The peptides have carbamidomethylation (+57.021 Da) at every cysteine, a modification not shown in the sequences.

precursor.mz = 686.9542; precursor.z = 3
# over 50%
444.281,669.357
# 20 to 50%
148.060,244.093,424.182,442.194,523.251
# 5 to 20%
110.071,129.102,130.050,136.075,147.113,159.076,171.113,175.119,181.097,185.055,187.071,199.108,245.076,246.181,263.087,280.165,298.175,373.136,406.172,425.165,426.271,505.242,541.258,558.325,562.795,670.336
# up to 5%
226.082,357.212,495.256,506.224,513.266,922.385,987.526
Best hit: DAGEYKEEKTDQEAAMDE
Confidence in the match: good
Runners-up: n/a
Error: +1.8 ppm
Bonds covered: 6 of 17
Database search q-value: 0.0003
Protein: S-arrestin (SAG, P08168)
Protein positions: 387-404
Neutral mass: 2057.841 Da
Labelled peaks: 148.060 [y1], 263.087 [y2], 187.071 [b2], 244.093 [b3], 373.136 [b4], 922.385 [b8], 130.050 [y1-H2O], 245.076 [y2-H2O], 226.082 [b3-H2O], 159.076 [a2], 136.075 [imm Y]

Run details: The sample derives from Bos taurus. Sample details: material: rod outer segment membranes. enzyme=trypsin. Acquisition details: instrument Orbitrap Exploris 480, fragmentation HCD.